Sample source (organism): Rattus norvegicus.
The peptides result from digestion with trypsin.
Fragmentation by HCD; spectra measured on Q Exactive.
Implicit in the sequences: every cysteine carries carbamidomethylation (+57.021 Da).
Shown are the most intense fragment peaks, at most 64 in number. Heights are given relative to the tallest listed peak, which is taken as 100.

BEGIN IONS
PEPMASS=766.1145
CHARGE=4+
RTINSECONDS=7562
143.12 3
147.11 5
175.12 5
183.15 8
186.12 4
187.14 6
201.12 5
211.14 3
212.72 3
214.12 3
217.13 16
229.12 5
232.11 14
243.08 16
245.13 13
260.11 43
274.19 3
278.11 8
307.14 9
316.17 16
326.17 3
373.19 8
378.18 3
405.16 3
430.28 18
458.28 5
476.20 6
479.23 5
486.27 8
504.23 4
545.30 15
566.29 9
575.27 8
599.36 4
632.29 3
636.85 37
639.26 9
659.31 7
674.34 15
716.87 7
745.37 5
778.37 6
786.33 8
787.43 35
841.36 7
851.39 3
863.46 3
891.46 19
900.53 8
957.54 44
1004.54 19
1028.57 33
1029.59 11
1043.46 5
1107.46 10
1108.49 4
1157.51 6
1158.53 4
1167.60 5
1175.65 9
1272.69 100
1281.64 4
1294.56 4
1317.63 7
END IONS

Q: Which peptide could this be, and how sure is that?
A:
  LDSLHPDLIYNVSWNHNGSLFCTACK (very strong, 99%)

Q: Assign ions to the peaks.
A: y(1) at 147.11; y(2) at 307.14; y(3) at 378.18; y(4) at 479.23; y(5) at 639.26; y(6) at 786.33; y(9) at 1043.46; y(10) at 1157.51; y(11) at 1294.56; y(14)++ at 841.36; y(16)+++ at 632.29; b(2) at 229.12; b(5) at 566.29; b(7) at 778.37; b(8) at 891.46; b(9) at 1004.54; b(10) at 1167.60; b(11) at 1281.64; a(2) at 201.12; a(8) at 863.46

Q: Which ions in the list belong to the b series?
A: b2, b5, b7, b8, b9, b10 and b11.

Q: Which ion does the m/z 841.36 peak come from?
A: m/z 841.36 is due to y(14)++, that is, the last 14 residues (SWNHNGSLFCTACK), charge 2+.

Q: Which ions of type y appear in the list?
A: y1, y2, y3, y4, y5, y6, y9, y10, y11, y14 and y16.

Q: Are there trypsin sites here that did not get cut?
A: No.